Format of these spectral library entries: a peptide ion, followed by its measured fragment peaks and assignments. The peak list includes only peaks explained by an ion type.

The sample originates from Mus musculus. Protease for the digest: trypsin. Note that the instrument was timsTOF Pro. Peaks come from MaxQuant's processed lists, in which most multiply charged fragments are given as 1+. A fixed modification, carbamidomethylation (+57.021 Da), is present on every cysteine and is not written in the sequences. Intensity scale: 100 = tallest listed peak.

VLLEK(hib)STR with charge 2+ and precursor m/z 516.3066
213.16	2	b2
326.24	1	b3
363.20	4	y3
455.28	4	b4
570.35	1	internal LLEK(hib)
577.33	14	y4
706.37	35	y5
801.44	2	y6-H2O
819.46	100	y6
932.54	21	y7
1031.61	66	parent
Certainty: 0.90

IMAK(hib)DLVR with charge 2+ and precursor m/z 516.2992
358.72	1	y5(2+)
502.30	3	y4
645.33	1	b5
716.43	20	y5
769.46	5	y6-H2O
787.47	100	y6
900.49	2	y7-H2O
918.51	50	y7
1031.59	42	parent
Certainty: 0.90